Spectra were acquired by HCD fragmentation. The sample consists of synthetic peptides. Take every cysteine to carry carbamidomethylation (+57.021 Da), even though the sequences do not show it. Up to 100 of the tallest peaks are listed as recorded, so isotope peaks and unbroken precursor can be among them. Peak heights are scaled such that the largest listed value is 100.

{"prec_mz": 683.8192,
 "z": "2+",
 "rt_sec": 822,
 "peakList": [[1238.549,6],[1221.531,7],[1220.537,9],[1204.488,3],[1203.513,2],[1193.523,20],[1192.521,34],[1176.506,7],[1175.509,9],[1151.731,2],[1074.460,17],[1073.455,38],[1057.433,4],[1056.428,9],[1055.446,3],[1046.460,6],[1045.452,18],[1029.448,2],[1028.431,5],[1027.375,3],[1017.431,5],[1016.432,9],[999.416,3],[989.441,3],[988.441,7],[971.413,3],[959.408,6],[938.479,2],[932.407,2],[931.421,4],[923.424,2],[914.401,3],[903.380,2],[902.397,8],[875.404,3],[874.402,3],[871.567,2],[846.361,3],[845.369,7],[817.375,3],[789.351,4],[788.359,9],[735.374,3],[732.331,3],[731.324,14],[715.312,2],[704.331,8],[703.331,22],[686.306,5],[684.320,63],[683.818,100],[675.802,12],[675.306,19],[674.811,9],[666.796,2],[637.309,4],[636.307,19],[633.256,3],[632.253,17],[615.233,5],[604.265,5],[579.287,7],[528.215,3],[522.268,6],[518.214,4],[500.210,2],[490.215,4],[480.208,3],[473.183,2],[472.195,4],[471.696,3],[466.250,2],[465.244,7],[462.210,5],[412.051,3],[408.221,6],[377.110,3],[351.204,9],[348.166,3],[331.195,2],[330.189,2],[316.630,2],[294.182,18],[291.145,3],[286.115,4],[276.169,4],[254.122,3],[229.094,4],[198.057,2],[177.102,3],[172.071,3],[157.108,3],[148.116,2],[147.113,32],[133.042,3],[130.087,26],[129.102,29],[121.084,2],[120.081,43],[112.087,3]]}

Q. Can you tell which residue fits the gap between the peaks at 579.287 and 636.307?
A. The residue matching the gap of 57.020 is glycine (G), residue mass 57.021.

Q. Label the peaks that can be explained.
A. 147.11: y1, 294.18: y2, 351.20: y3, 408.22: y4, 465.24: y5, 522.27: y6, 579.29: y7, 636.31: y8, 735.37: y9, 518.21: b4, 632.25: b5, 731.32: b6, 788.36: b7, 845.37: b8, 902.40: b9, 959.41: b10, 480.21: b10 2+, 1016.43: b11, 1073.46: b12, 1220.54: b13, 129.10: y1-H2O, 130.09: y1-NH3, 276.17: y2-H2O, 1192.52: y13-H2O, 254.12: b2-NH3, 500.21: b4-H2O, 615.23: b5-NH3, 471.70: b10-NH3 2+, 999.42: b11-NH3, 1055.45: b12-H2O, 1056.43: b12-NH3, 1203.51: b13-NH3, 330.19: a3, 604.27: a5, 703.33: a6, 817.38: a8, 931.42: a10, 988.44: a11, 1045.45: a12, 674.81: parent-H2O 2+, 675.31: parent-NH3 2+, 683.82: parent 2+, 172.07: GGG internal, 229.09: GGGG internal, 112.09: Imm-R-NH3, 120.08: Imm-F, 133.04: Imm-C(cam), 121.08: Imm-F M+1, 148.12: y1 M+1, 466.25: y5 M+1, 472.20: b10-NH3 2+ M+1, 633.26: b5 M+1, 637.31: y8 M+1, 675.80: parent-NH3 2+ M+1, 684.32: parent 2+ M+1, 704.33: a6 M+1, 732.33: b6 M+1, 989.44: a11 M+1, 1017.43: b11 M+1, 1046.46: a12 M+1, 1057.43: b12-NH3 M+1, 1074.46: b12 M+1, 1193.52: y13-H2O M+1, 1221.53: b13 M+1

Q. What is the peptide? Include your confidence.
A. {"RNSCNVGGGGGGFK": "near certain"}

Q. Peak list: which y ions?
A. y1, y2, y3, y4, y5, y6, y7, y8 and y9.

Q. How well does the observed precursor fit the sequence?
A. Expected m/z 683.8177; deviation +2.2 ppm.

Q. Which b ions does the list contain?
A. b4, b5, b6, b7, b8, b9, b10, b11, b12 and b13.